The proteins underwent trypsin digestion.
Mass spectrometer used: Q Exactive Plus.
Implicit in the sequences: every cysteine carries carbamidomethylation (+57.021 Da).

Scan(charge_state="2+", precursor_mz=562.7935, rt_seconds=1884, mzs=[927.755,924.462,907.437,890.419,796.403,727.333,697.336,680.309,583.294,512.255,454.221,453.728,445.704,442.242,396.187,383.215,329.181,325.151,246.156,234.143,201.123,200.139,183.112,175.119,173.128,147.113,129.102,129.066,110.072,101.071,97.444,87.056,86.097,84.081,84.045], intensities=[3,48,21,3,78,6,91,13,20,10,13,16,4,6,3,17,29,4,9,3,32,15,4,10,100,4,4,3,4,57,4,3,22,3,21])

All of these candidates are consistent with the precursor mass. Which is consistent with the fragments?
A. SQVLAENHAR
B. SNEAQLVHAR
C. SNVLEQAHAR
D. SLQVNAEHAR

SLQVNAEHAR, candidate D. How many b and y ions does each candidate match? 4 for A, 3 for B, 3 for C and 10 for D.

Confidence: 0.99
Fragment matches: 84.045 immonium E-H2O, 86.097 immonium L/I, 87.056 immonium N, 101.071 immonium Q, 110.072 immonium H, 173.128 a2, 175.119 y1, 183.112 b2-H2O, 201.123 b2, 246.156 y2, 329.181 b3, 383.215 y3, 453.728 y8-H2O++, 454.221 y8-NH3++, 512.255 y4, 583.294 y5, 680.309 y6-NH3, 697.336 y6, 796.403 y7, 907.437 y8-NH3, 924.462 y8